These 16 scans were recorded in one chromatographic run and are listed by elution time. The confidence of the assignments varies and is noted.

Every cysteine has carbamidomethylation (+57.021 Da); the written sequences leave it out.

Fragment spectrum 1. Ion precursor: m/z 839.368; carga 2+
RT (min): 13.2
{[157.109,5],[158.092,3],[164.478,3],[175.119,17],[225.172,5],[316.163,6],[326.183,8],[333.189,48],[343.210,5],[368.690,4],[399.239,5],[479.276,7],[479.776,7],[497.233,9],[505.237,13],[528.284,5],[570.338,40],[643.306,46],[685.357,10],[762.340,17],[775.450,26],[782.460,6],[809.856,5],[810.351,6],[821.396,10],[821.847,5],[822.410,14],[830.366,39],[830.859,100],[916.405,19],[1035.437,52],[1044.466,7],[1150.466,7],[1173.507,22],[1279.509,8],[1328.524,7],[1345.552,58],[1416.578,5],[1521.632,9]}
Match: RLEEDSGEGAEGDASR (0.99)
Chemical formula: C64H104N22O31
Monoisotopic mass: 1676.7238 Da
Cleavages seen: 10 of 15
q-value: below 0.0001
Peak labels: y1 at 175.119 | y3 at 333.189 | y5 at 505.237 | y8 at 762.340 | y11 at 1035.437 | y12 at 1150.466 | y13 at 1279.509 | y15 at 1521.632 | b3 at 399.239 | b4 at 528.284 | b5 at 643.306 | b8 at 916.405 | b10 at 1044.466 | b11 at 1173.507 | b13 at 1345.552 | b14 at 1416.578 | y1-18 at 157.109 | y1-17 at 158.092 | y3-17 at 316.163 | b13-17 at 1328.524 | precursor-18(2+) at 830.366 | precursor-17(2+) at 830.859

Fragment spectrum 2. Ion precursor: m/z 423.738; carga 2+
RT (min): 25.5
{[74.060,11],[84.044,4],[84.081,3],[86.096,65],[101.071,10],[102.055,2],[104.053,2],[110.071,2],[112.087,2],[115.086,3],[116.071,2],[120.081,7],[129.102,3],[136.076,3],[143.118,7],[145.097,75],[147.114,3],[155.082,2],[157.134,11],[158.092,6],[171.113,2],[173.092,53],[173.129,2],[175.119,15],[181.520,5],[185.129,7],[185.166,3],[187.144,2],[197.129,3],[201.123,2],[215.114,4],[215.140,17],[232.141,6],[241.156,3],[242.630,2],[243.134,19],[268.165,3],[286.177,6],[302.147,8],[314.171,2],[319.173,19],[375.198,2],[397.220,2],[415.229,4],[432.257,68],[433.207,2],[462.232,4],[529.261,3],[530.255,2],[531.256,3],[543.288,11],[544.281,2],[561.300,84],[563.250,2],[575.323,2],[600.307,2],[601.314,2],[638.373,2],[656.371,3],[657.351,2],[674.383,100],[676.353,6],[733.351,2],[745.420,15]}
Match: TALELSGR (0.99)
Chemical formula: C35H63N11O13
Monoisotopic mass: 845.4607 Da
Cleavages seen: 7 of 7
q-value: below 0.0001
Peak labels: y1 at 175.119 | y2 at 232.141 | y3 at 319.173 | y4 at 432.257 | y5 at 561.300 | y6 at 674.383 | y7 at 745.420 | b2 at 173.092 | b3 at 286.177 | y1-17 at 158.092 | y2-17 at 215.114 | y3-17 at 302.147 | y5-18 at 543.288 | y6-18 at 656.371 | y6-17 at 657.351 | b2-18 at 155.082 | b3-18 at 268.165 | a1 at 74.060 | a2 at 145.097 | precursor-17(2+) at 415.229 | internal AL-28 at 157.134 | internal LS-28 at 173.129 | internal AL at 185.129 | internal LS at 201.123 | internal LE-28 at 215.140 | internal LE at 243.134 | internal ALE at 314.171 | imm(E-18) at 84.044 | imm(L/I) at 86.096 | imm(E) at 102.055 | imm(R-17) at 112.087

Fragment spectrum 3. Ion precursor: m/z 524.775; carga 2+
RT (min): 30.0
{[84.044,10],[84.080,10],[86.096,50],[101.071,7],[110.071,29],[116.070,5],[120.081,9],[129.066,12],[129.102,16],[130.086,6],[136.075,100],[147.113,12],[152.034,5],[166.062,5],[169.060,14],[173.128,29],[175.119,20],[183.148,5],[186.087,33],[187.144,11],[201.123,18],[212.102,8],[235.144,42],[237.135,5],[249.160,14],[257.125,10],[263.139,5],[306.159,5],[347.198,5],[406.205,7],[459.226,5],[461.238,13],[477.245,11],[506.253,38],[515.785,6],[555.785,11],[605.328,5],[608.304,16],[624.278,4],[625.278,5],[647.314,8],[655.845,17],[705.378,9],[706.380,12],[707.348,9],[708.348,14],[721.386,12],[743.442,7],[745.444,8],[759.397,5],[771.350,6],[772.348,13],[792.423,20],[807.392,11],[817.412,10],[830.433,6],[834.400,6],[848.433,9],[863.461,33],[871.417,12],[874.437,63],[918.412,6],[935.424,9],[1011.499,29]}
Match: GQAALFNAEK (0.99)
Chemical formula: C46H73N13O15
Monoisotopic mass: 1047.5349 Da
Cleavages seen: 7 of 9
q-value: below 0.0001
Peak labels: y1 at 147.113 | y3 at 347.198 | y4 at 461.238 | y5 at 608.304 | y6 at 721.386 | y7 at 792.423 | y8 at 863.461 | b2 at 186.087 | b3 at 257.125 | y1-18 at 129.102 | y1-17 at 130.086 | b2-17 at 169.060 | imm(E-18) at 84.044 | imm(K-17) at 84.080 | imm(L/I) at 86.096 | imm(Q) at 101.071 | imm(F) at 120.081
Apparently also in the isolation window: YVTVVHGGLNQTER, charge 3, m/z 524.94; its peaks: y1 at 175.119 | b2 at 263.139 | y5 at 647.314 | y7 at 817.412 | y8 at 874.437 | y9 at 1011.499

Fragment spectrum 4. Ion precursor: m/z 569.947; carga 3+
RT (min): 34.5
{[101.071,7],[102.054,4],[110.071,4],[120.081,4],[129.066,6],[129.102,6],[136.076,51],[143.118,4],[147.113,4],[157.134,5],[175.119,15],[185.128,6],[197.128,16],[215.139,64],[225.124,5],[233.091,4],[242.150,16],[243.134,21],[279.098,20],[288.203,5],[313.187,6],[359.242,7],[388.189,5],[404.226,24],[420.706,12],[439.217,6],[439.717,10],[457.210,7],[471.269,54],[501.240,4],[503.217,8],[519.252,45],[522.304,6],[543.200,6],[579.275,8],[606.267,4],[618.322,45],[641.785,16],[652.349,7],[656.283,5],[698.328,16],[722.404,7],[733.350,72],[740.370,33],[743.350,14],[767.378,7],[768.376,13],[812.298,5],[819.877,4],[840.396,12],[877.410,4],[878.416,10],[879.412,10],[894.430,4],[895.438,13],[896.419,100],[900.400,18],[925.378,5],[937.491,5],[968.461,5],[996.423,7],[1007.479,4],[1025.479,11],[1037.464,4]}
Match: GALALASSHCPGDPAQR (0.99)
Chemical formula: C70H114N24O24S
Monoisotopic mass: 1706.8159 Da
Cleavages seen: 10 of 16
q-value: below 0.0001
Peak labels: y1 at 175.119 | y4 at 471.269 | y7 at 740.370 | y8 at 900.400 | y9 at 1037.464 | y11(2+) at 606.267 | y12(2+) at 641.785 | y13(2+) at 698.328 | b2 at 129.066 | b3 at 242.150 | b4 at 313.187 | b10 at 968.461 | a2 at 101.071 | imm(H) at 110.071
Apparently also in the isolation window: ELYDVDTQR, charge 2, m/z 569.77; its peaks: b2 at 243.134 | y3 at 404.226 | y4 at 519.252 | y5 at 618.322 | y6 at 733.350

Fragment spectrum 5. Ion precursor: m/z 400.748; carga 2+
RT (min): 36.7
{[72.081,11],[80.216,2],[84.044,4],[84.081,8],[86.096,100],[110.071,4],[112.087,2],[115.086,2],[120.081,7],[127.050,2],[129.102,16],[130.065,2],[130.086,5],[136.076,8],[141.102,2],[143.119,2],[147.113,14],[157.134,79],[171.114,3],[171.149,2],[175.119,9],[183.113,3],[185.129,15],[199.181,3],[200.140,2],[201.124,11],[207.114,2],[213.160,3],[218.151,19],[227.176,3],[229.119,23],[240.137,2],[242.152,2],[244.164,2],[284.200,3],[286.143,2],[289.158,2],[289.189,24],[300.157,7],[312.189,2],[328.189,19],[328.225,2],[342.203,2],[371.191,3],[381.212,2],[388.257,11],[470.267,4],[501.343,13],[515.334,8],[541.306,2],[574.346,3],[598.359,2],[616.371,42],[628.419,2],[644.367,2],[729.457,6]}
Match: AIVEVAAK (0.99)
Chemical formula: C36H65N9O11
Monoisotopic mass: 799.4804 Da
Cleavages seen: 7 of 7
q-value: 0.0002
Peak labels: y1 at 147.113 | y2 at 218.151 | y3 at 289.189 | y4 at 388.257 | y6 at 616.371 | y7 at 729.457 | b2 at 185.129 | b3 at 284.200 | y1-18 at 129.102 | y1-17 at 130.086 | y2-18 at 200.140 | y2-17 at 201.124 | y6-18 at 598.359 | a2 at 157.134 | internal VA-28 at 143.119 | internal VA at 171.114 | internal IV at 213.160 | internal VE at 229.119 | internal VAA at 242.152 | internal EVA at 300.157 | internal VEV at 328.189 | internal IVE at 342.203 | imm(V) at 72.081 | imm(E-18) at 84.044 | imm(K-17) at 84.081 | imm(L/I) at 86.096

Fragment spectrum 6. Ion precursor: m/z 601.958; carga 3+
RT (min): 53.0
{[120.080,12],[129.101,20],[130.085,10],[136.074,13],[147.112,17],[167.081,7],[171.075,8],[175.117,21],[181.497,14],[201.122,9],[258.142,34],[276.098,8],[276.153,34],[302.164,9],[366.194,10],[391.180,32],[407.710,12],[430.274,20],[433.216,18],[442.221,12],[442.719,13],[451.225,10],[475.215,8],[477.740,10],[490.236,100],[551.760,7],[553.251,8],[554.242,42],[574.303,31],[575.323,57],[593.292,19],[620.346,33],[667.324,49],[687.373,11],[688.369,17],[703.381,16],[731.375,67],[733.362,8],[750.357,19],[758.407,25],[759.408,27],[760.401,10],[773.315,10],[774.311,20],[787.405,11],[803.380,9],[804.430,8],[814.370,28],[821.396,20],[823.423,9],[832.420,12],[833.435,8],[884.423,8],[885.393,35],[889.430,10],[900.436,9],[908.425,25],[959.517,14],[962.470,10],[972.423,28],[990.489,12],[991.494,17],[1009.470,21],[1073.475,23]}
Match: RFEGLQTSAM(ox)LYDEK (0.99)
Chemical formula: C78H122N20O27S
Monoisotopic mass: 1802.8509 Da
Cleavages seen: 12 of 14
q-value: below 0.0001
Peak labels: y1 at 147.112 | y2 at 276.153 | y3 at 391.180 | y4 at 554.242 | y5 at 667.324 | y7 at 885.393 | y8 at 972.423 | y9 at 1073.475 | b3 at 433.216 | b4 at 490.236 | b5(2+) at 302.164 | b6 at 731.375 | b6(2+) at 366.194 | b7 at 832.420 | b9 at 990.489 | y1-18 at 129.101 | y1-17 at 130.085 | y2-18 at 258.142 | y6-64 at 750.357 | y7-64 at 821.396 | y8-64 at 908.425 | y9-64 at 1009.470 | b7-18(2+) at 407.710 | b8-18(2+) at 451.225 | a6 at 703.381 | a7 at 804.430 | imm(F) at 120.080 | imm(Y) at 136.074

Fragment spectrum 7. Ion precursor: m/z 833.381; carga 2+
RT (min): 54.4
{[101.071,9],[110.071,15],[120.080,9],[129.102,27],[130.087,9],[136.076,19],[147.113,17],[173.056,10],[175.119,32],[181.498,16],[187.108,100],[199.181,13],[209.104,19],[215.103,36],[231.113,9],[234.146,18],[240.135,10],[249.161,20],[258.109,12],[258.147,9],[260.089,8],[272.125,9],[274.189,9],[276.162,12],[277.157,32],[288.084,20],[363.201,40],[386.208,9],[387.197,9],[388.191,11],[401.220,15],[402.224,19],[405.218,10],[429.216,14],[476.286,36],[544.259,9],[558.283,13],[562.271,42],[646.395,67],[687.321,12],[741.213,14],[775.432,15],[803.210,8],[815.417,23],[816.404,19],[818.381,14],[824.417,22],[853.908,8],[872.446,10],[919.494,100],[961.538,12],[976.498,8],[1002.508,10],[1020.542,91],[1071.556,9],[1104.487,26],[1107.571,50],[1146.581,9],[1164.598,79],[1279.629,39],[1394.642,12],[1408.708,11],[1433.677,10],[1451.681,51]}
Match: DVGDDGSTSGEGLLSTR (0.99)
Chemical formula: C65H108N20O31
Monoisotopic mass: 1664.7489 Da
Cleavages seen: 13 of 16
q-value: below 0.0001
Peak labels: y1 at 175.119 | y2 at 276.162 | y3 at 363.201 | y4 at 476.286 | y6 at 646.395 | y7 at 775.432 | y9 at 919.494 | y10 at 1020.542 | y11 at 1107.571 | y12 at 1164.598 | y13 at 1279.629 | y14 at 1394.642 | y15 at 1451.681 | b2 at 215.103 | b3 at 272.125 | y8-17 at 815.417 | y10-18 at 1002.508 | y12-18 at 1146.581 | y15-18 at 1433.677 | a2 at 187.108 | internal GD at 173.056 | internal DGS at 260.089 | internal GDD at 288.084

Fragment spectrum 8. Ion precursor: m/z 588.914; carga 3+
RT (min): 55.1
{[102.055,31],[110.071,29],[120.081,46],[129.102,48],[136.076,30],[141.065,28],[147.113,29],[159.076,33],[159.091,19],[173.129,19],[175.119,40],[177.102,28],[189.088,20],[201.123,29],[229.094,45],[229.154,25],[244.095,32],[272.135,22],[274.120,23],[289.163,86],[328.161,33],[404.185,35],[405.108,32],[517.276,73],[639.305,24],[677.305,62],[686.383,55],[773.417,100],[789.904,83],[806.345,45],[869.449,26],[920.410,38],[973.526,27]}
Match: NNVCEDINECLDNR (0.99)
Chemical formula: C67H109N23O29S2
Monoisotopic mass: 1763.7203 Da
Cleavages seen: 8 of 13
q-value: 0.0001
Peak labels: y1 at 175.119 | y2 at 289.163 | y3 at 404.185 | y4 at 517.276 | y5 at 677.305 | y6 at 806.345 | b2 at 229.094 | b3 at 328.161 | y2-17 at 272.135 | internal CED at 405.108 | imm(E) at 102.055

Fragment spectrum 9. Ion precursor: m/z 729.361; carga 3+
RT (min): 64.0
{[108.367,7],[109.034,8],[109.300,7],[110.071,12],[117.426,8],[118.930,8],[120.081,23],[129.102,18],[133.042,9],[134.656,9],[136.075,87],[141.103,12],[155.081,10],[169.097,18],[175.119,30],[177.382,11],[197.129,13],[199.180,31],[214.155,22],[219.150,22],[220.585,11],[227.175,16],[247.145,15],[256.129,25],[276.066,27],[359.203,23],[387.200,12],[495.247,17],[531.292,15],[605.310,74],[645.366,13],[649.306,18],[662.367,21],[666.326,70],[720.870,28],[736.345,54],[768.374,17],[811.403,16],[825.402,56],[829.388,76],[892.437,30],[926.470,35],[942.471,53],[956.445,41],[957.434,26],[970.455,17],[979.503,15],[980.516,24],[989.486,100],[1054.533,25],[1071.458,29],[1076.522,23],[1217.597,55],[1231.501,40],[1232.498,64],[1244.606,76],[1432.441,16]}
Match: HADTLQYLPASPGVSGVCASR (0.90)
Chemical formula: C93H148N28O31S
Monoisotopic mass: 2185.0586 Da
Cleavages seen: 9 of 20
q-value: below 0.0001
Peak labels: y1 at 175.119 | y6 at 649.306 | y7 at 736.345 | y9 at 892.437 | y10 at 989.486 | y10(2+) at 495.247 | y11 at 1076.522 | y13 at 1244.606 | b6 at 666.326 | b7 at 829.388 | b8 at 942.471 | internal PAS at 256.129 | imm(H) at 110.071 | imm(C(cam)) at 133.042 | imm(Y) at 136.075

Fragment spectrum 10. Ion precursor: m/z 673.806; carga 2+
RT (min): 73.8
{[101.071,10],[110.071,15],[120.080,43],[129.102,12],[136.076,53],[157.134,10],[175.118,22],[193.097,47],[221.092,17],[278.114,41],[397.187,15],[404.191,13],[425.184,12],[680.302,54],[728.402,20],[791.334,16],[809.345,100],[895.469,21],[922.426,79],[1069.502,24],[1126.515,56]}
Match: GYGFIEFENDR (0.99)
Chemical formula: C61H83N15O20
Monoisotopic mass: 1345.5939 Da
Cleavages seen: 7 of 10
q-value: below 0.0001
Peak labels: y1 at 175.118 | y3 at 404.191 | y5 at 680.302 | y6 at 809.345 | y7 at 922.426 | y8 at 1069.502 | y9 at 1126.515 | b2 at 221.092 | b3 at 278.114 | b4 at 425.184 | y6-18 at 791.334 | a2 at 193.097 | a4 at 397.187 | imm(F) at 120.080 | imm(Y) at 136.076

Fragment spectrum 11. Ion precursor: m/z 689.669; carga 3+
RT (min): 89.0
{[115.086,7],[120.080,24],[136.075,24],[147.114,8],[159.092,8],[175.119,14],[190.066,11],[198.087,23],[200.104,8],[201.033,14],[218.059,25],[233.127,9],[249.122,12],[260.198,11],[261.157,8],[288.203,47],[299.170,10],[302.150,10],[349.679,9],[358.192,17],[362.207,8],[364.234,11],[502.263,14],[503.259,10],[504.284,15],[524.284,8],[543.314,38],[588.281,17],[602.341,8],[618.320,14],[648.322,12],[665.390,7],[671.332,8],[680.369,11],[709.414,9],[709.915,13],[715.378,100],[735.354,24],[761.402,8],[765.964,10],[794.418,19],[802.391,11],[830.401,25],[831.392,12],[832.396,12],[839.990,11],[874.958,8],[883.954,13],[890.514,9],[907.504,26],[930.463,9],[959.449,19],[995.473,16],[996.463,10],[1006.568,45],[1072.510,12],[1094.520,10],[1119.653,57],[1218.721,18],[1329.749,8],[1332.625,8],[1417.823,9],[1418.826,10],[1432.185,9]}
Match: AAGGALM(ox)FPYLEDPNTDIR (0.99)
Chemical formula: C91H139N23O30S
Monoisotopic mass: 2065.9779 Da
Cleavages seen: 12 of 18
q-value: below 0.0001
Peak labels: y1 at 175.119 | y2 at 288.203 | y4 at 504.284 | y5 at 618.320 | y6 at 715.378 | y6(2+) at 358.192 | y7 at 830.401 | y8 at 959.449 | y9 at 1072.510 | y11 at 1332.625 | b3 at 200.104 | b7 at 588.281 | b8 at 735.354 | b9 at 832.396 | b10 at 995.473 | y6-17(2+) at 349.679 | b7-64 at 524.284 | a2 at 115.086 | internal GGAL at 299.170 | imm(F) at 120.080 | imm(Y) at 136.075
Apparently also in the isolation window: GCATFLAQVIVLNHPGEIK, charge 3, m/z 689.71; its peaks: y1 at 147.114 | b2 at 218.059 | y2 at 260.198 | y5 at 543.314 | y6 at 680.369 | y7 at 794.418 | y8 at 907.504 | y9 at 1006.568 | y10 at 1119.653 | y11 at 1218.721 | y13 at 1417.823

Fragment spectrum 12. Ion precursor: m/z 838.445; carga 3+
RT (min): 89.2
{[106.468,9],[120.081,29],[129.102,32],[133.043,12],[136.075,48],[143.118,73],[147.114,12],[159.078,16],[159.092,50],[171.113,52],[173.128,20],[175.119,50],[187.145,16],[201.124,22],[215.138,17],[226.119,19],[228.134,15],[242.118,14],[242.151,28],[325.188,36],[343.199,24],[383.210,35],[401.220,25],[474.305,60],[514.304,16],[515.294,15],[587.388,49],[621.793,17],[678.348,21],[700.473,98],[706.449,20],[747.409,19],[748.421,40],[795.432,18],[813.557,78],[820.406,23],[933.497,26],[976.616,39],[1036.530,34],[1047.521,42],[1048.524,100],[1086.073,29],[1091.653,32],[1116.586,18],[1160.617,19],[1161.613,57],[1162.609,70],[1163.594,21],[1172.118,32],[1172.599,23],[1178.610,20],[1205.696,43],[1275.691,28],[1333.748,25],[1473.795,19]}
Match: AVATVDKYQGM(ox)QNDYILLSLVR (0.99)
Chemical formula: C111H181N29O35S
Monoisotopic mass: 2512.2996 Da
Cleavages seen: 13 of 21
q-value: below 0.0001
Peak labels: y1 at 175.119 | y4 at 474.305 | y5 at 587.388 | y6 at 700.473 | y7 at 813.557 | y8 at 976.616 | y9 at 1091.653 | y10 at 1205.696 | y11 at 1333.748 | y17(2+) at 1036.530 | y18(2+) at 1086.073 | y20(2+) at 1172.118 | b2 at 171.113 | b3 at 242.151 | b4 at 343.199 | y20-17(2+) at 1163.594 | b4-18 at 325.188 | a2 at 143.118 | internal TV-28 at 173.128 | internal TV at 201.124 | imm(Y) at 136.075

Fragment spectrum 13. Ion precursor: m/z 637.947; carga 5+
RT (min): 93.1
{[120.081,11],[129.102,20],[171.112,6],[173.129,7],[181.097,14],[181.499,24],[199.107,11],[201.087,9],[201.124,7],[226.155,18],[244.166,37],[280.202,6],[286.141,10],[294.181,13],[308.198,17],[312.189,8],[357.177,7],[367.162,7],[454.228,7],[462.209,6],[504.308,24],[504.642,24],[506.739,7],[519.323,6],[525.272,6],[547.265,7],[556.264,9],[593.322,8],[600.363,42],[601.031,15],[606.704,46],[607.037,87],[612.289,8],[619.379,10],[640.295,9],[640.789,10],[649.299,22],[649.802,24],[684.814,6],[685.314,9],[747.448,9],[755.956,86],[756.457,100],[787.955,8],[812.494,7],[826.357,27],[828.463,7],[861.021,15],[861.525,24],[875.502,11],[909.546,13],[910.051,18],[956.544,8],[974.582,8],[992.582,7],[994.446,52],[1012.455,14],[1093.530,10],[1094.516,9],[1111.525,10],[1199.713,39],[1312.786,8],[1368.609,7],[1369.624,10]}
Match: EAEMVHFPAVEGAPPLPTIPKVEQVFKPK (0.99)
Chemical formula: C149H233N35O40S
Monoisotopic mass: 3184.6995 Da
Cleavages seen: 14 of 28
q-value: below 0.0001
Peak labels: y2 at 244.166 | y4 at 519.323 | y7 at 875.502 | y8 at 974.582 | y10 at 1199.713 | y10(2+) at 600.363 | y11 at 1312.786 | y13(2+) at 755.956 | y13(3+) at 504.308 | y14(2+) at 812.494 | y15(2+) at 861.021 | y16(2+) at 909.546 | y16(3+) at 606.704 | b2 at 201.087 | b9 at 1012.455 | b9(2+) at 506.739 | b10 at 1111.525 | b10(2+) at 556.264 | b12(2+) at 649.299 | b13 at 1368.609 | b13(2+) at 684.814 | y1-18 at 129.102 | y2-18 at 226.155 | y8-18 at 956.544 | y13-17(2+) at 747.448 | b7-18 at 826.357 | b8-18(2+) at 462.209 | b9-18 at 994.446 | b10-18 at 1093.530 | b10-18(2+) at 547.265 | b12-18(2+) at 640.295 | internal AV at 171.112 | internal PT-18 at 181.097 | internal PT at 199.107 | internal VEG at 286.141 | internal LPT-18 at 294.181 | internal PPL at 308.198 | internal LPT at 312.189 | internal VEQ at 357.177 | internal PAVEG at 454.228 | internal PPLPTI at 619.379 | imm(F) at 120.081 | y13(3+)+i at 504.642 | y16(3+)+i at 607.037 | b12(2+)+i at 649.802 | b13(2+)+i at 685.314 | y13(2+)+i at 756.457 | y15(2+)+i at 861.525 | y16(2+)+i at 910.051 | b13+i at 1369.624

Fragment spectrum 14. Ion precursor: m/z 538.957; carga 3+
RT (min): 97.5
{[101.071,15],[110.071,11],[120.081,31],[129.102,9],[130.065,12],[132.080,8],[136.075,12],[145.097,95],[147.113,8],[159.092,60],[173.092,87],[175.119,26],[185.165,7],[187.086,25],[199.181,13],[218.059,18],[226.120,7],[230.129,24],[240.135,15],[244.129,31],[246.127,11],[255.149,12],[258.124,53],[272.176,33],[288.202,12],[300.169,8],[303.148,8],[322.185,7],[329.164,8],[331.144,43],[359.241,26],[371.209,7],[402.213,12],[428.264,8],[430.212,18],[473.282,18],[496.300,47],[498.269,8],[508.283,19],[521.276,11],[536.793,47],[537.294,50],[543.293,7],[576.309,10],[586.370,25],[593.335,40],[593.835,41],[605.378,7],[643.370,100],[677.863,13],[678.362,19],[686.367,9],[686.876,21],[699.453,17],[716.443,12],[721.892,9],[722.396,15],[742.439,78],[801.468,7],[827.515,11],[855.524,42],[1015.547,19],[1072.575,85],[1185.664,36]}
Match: TAAWLGCLVFHALR (0.99)
Chemical formula: C75H115N21O17S
Monoisotopic mass: 1613.8501 Da
Cleavages seen: 12 of 13
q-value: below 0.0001
Peak labels: y1 at 175.119 | y2 at 288.202 | y3 at 359.241 | y4 at 496.300 | y5 at 643.370 | y5(2+) at 322.185 | y6 at 742.439 | y7 at 855.524 | y7(2+) at 428.264 | y8 at 1015.547 | y8(2+) at 508.283 | y9 at 1072.575 | y9(2+) at 536.793 | y10 at 1185.664 | y10(2+) at 593.335 | y11(2+) at 686.367 | y12(2+) at 721.892 | b2 at 173.092 | b3 at 244.129 | b4 at 430.212 | b5 at 543.293 | y11-17(2+) at 677.863 | b3-18 at 226.120 | a2 at 145.097 | a4 at 402.213 | internal GC at 218.059 | internal AW-28 at 230.129 | internal AW at 258.124 | internal WL-28 at 272.176 | internal WL at 300.169 | internal AAW at 329.164 | internal LGC at 331.144 | internal AWL at 371.209 | imm(H) at 110.071 | imm(F) at 120.081 | imm(W) at 159.092 | y9(2+)+i at 537.294 | y10(2+)+i at 593.835 | y11-17(2+)+i at 678.362 | y12(2+)+i at 722.396

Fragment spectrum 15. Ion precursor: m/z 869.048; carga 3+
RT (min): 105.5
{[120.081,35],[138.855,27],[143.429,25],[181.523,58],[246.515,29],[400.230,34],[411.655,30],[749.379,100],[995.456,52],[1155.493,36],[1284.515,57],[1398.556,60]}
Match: GAQNTAAMLTTFNECDMGALMAMR (0.60)
Peak labels: y7 at 749.379 | y9 at 995.456 | y10 at 1155.493 | y11 at 1284.515 | y12 at 1398.556 | imm(F) at 120.081

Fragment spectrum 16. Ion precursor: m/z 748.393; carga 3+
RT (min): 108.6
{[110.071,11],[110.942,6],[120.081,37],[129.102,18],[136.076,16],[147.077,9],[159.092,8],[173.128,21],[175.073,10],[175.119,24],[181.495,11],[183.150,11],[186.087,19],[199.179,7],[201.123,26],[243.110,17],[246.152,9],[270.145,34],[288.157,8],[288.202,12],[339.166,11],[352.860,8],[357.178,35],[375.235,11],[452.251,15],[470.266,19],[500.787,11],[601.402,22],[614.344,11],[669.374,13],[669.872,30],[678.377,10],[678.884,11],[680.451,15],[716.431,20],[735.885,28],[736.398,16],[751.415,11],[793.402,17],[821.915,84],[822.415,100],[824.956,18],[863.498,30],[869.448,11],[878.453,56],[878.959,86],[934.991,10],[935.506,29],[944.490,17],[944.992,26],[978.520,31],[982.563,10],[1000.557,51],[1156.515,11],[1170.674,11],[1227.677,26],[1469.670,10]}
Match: SSLSLLGDDQGGIHFDLLSLR (0.99)
Chemical formula: C98H159N27O33
Monoisotopic mass: 2242.1594 Da
Cleavages seen: 16 of 20
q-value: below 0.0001
Peak labels: y1 at 175.119 | y2 at 288.202 | y3 at 375.235 | y5 at 601.402 | y6 at 716.431 | y7 at 863.498 | y8 at 1000.557 | y8(2+) at 500.787 | y10 at 1170.674 | y11 at 1227.677 | y11(2+) at 614.344 | y12(2+) at 678.377 | y13(2+) at 735.885 | y14(2+) at 793.402 | y15(2+) at 821.915 | y16(2+) at 878.453 | y18(2+) at 978.520 | b2 at 175.073 | b3 at 288.157 | b18(2+) at 934.991 | y8-18 at 982.563 | y12-18(2+) at 669.374 | y12-17(2+) at 669.872 | y16-18(2+) at 869.448 | b3-18 at 270.145 | b4-18 at 357.178 | b5-18 at 470.266 | a2 at 147.077 | internal SL-28 at 173.128 | internal QG at 186.087 | internal SL at 201.123 | internal QGG at 243.110 | imm(H) at 110.071 | imm(F) at 120.081 | y12(2+)+i at 678.884 | y15(2+)+i at 822.415 | y16(2+)+i at 878.959

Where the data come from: The sample was sourced from Toxoplasma gondii ME49. Experimental condition: strain: ME49; extract: in-gel tryptic digest. Protein digestion was performed with trypsin. Instrument for these spectra: Orbitrap Eclipse.